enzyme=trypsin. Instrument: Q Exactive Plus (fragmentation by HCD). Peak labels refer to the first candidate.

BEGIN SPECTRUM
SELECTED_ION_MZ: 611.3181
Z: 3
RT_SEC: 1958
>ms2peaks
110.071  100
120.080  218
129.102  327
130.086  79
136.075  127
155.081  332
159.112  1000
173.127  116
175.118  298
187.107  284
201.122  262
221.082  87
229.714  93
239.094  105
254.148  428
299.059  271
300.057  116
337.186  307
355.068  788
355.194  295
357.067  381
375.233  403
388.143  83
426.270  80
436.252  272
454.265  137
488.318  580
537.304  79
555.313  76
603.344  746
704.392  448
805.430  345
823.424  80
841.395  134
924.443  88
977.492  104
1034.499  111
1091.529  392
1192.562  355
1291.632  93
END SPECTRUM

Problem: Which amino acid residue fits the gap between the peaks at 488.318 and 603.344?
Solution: Gap 115.026: aspartate (D), residue mass 115.027.

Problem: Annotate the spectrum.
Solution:
m/z 155.081: internal PG
m/z 159.112: a2+
m/z 173.127: internal VT-CO
m/z 175.118: y1+
m/z 187.107: b2+
m/z 201.122: internal VT
m/z 254.148: internal VPG
m/z 355.194: internal PGVT
m/z 375.233: y3+
m/z 454.265: internal PGVTV
m/z 488.318: y4+
m/z 555.313: internal PGVTVT
m/z 603.344: y5+
m/z 704.392: y6+
m/z 805.430: y7+
m/z 823.424: y17++
m/z 977.492: y9+
m/z 1034.499: y10+
m/z 1091.529: y11+
m/z 1192.562: y12+
m/z 1291.632: y13+

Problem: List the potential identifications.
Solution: SVPGVTVTGGGDTTDISIR (prob. 0.99)

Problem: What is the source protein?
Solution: Iron-regulated outer membrane virulence protein (irgA, P0C6R0), residues 75 to 93.